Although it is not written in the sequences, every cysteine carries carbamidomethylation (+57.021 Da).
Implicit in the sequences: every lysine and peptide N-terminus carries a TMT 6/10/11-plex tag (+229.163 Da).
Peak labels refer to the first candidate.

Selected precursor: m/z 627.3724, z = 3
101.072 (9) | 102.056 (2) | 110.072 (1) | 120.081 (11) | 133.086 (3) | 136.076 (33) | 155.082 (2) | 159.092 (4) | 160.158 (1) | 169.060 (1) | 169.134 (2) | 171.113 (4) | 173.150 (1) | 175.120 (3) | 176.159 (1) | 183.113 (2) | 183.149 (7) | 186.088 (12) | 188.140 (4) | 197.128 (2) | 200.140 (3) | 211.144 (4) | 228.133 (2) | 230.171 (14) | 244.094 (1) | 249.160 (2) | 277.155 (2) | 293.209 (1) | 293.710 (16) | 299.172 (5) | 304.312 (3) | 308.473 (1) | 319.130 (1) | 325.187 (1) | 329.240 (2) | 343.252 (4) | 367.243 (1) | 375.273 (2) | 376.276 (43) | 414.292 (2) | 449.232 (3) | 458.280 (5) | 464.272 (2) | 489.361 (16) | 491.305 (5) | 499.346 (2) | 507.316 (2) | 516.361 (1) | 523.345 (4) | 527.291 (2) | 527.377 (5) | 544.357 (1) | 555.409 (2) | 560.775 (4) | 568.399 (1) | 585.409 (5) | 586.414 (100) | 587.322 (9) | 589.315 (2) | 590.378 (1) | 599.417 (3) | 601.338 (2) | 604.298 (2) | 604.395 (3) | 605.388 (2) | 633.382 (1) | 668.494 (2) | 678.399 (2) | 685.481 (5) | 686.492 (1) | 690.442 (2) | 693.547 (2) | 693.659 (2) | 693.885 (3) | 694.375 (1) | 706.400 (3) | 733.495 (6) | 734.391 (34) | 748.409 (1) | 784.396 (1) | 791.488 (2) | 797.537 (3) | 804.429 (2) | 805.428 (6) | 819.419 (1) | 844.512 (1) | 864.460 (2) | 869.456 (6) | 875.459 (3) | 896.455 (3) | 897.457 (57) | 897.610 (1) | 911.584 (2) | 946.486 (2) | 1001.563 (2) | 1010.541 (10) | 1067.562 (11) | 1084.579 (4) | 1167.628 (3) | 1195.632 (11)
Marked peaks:
101.072  imm(Q)
102.056  imm(E)
120.081  imm(F)
136.076  imm(Y)
169.134  int VP-CO
171.113  int IG
183.149  int PL-CO
186.088  int GQ
197.128  int VP
200.140  int QV-CO
211.144  int PL
228.133  int QV
230.171  whole tag
249.160  int YI-CO
277.155  int YI
293.710  y3²⁺
299.172  int IGQ
325.187  int QVP
343.252  b1
376.276  y1
458.280  b2
489.361  y2
568.399  y3-H2O
586.414  y3
587.322  b3
685.481  y4
706.400  a4
734.391  b4
869.456  a5
897.457  b5
1010.541  b6
1067.562  b7
1167.628  a8
1195.632  b8
Candidate: LDEFYIGQVPLK
Match probability: 99%
Modifications: only the fixed ones
Elemental formula: C84[13C]8H144N16[15N]2O23
Monoisotopic mass: 1879.0861 Da
Mass error: +4.9 ppm
Intensity explained: 75%
Bonds covered: 11 of 11
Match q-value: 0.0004
Protein: [histone H3]-lysine(4) N-methyltransferase (Setd1a, A0A0G2K6T6)
Protein's organism: Rattus norvegicus
Precursor neutral mass: 1879.095 Da
Residues the ladder does not order: none

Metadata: The sample under study is from Rattus norvegicus. Experimental condition: material: adenohypophysis; multiplexed conditions: negative control and GnRH (gonadorelin) treated. Protein cleavage by trypsin. Spectra from Q Exactive HF, fragmentation method HCD.